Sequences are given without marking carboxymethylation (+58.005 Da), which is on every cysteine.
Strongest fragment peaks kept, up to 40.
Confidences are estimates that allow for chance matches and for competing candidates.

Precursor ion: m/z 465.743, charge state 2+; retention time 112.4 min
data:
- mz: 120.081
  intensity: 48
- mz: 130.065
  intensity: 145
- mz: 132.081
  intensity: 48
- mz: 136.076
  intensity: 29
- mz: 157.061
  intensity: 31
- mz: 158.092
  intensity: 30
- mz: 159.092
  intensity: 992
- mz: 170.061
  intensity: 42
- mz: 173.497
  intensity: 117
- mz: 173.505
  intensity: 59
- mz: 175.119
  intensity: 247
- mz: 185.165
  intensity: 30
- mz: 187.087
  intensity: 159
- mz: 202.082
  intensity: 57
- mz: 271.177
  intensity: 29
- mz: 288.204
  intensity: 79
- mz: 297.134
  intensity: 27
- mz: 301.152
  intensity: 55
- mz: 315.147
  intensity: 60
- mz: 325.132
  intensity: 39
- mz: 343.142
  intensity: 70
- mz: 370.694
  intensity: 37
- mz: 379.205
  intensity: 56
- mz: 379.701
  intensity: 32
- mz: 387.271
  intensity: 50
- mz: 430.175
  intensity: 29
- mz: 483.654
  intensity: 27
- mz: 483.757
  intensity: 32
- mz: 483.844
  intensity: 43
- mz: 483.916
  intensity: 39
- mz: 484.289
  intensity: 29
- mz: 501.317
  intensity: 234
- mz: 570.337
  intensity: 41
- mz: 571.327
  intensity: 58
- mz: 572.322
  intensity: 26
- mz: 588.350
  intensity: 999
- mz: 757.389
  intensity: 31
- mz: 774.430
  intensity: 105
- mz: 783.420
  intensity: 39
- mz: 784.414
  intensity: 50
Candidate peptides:
* (fo)-GAWSNVLR [0.85]
Chemical formula: C41H63N13O12; Theoretical neutral mass: 929.4719 Da; Share of listed intensity explained: 76%; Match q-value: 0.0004; Residues the ladder does not order: G1-A2
Assigned peaks: 157.061 = b2, 158.092 = y1-NH3, 159.092 = immonium W, 175.119 = y1, 202.082 = internal-SN, 271.177 = y2-NH3, 288.204 = y2, 301.152 = internal-SNV, 315.147 = a3, 325.132 = b3-H2O, 343.142 = b3, 379.205 = y6-NH3++, 387.271 = y3, 430.175 = b4, 484.289 = y4-NH3, 501.317 = y4, 570.337 = y5-H2O, 571.327 = y5-NH3, 588.350 = y5, 774.430 = y6

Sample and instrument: Sample organism: Homo sapiens. Experimental condition: material: immortalized podocytes, streptavidin pulldown; treatment: BioID bait Rac1; genotype: nucleotide-free mutant. The enzyme used for digestion was trypsin. Recorded on Orbitrap Fusion.